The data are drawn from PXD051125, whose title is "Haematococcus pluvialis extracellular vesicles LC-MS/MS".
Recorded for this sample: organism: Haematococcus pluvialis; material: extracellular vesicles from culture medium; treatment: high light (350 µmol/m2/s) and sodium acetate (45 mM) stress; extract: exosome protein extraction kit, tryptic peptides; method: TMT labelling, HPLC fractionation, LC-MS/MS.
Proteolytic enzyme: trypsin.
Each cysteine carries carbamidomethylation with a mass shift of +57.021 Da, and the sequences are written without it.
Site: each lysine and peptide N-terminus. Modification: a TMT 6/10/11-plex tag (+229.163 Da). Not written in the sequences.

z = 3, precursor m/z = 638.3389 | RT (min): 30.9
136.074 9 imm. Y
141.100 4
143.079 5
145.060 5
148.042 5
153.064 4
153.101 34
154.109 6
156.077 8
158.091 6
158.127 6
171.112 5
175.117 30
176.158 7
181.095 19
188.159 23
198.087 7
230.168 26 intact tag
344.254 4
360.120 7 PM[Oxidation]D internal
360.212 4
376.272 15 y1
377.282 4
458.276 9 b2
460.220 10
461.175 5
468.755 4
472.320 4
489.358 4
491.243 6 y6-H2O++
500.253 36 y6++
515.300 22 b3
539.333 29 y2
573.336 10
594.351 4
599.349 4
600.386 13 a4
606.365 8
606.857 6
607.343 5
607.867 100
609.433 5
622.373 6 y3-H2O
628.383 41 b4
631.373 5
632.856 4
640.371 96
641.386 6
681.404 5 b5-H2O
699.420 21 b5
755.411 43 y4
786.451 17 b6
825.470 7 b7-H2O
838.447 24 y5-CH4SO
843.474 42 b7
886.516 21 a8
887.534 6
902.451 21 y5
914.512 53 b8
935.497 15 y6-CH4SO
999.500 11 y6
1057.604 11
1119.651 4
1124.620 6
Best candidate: EVGIASGAPM[Oxidation]DTYK
Confidence: confident
Lower-ranked matches: none
Modified residues: oxidation on M10
Molecular formula: C78[13C]8H139N17[15N]2O27S
Precursor mass error: -3.6 ppm
Bond coverage: 11 of 13
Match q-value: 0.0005
Measured neutral mass: 1911.995 Da